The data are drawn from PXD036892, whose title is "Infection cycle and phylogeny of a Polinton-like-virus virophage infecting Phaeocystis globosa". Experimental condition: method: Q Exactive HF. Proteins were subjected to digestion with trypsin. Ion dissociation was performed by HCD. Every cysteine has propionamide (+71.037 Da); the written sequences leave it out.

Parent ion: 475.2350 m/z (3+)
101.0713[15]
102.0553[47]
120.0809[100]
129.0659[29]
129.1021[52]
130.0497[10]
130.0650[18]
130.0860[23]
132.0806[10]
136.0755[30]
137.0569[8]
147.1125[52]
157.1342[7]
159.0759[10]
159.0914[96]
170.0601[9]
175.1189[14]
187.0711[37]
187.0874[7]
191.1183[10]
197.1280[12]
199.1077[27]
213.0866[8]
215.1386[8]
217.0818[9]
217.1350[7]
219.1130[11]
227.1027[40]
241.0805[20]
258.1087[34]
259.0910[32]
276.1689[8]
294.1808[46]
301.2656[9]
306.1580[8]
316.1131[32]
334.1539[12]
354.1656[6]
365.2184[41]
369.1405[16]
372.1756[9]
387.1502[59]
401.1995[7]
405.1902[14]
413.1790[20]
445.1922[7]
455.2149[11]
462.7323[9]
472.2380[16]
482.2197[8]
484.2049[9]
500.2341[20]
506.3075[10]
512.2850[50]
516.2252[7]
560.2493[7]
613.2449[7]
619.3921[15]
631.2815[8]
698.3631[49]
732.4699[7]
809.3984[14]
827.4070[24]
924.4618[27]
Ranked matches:
1. AGEEIPEWFAFK [very strong]
Modifications: none; Elemental formula: C69H94N14O19; Theoretical neutral mass: 1422.6820 Da; Mass error: +0.8 ppm; Backbone bonds with an ion: 10 of 11; Source protein: Sulphate adenylyltransferase catalytic domain-containing protein (PANT1444_LOCUS11597, A0A7S0EPR6); Residues: 171-182; Residues whose order the peaks leave open: A1-G2
Ions assigned:
101.0713 → a2
102.0553 → immonium E
120.0809 → immonium F
129.0659 → b2
129.1021 → y1-18
130.0860 → y1-17
147.1125 → y1
159.0759 → int. GE-28
159.0914 → immonium W
187.0711 → int. GE
191.1183 → int. FA-28
199.1077 → int. PE-28
219.1130 → int. FA
227.1027 → int. PE
241.0805 → int. EE-18
258.1087 → b3
259.0910 → int. EE
276.1689 → y2-18
294.1808 → y2
306.1580 → int. WF-28
316.1131 → int. GEE
334.1539 → int. WF
354.1656 → int. EEI-18
365.2184 → y3
369.1405 → b4-18
372.1756 → int. EEI
387.1502 → b4
405.1902 → int. WFA
413.1790 → int. PEW
462.7323 → y7(2+)
472.2380 → a5
482.2197 → b5-18
500.2341 → b5
512.2850 → y4
560.2493 → int. PEWF
631.2815 → int. PEWFA
698.3631 → y5
809.3984 → y6-18
827.4070 → y6
924.4618 → y7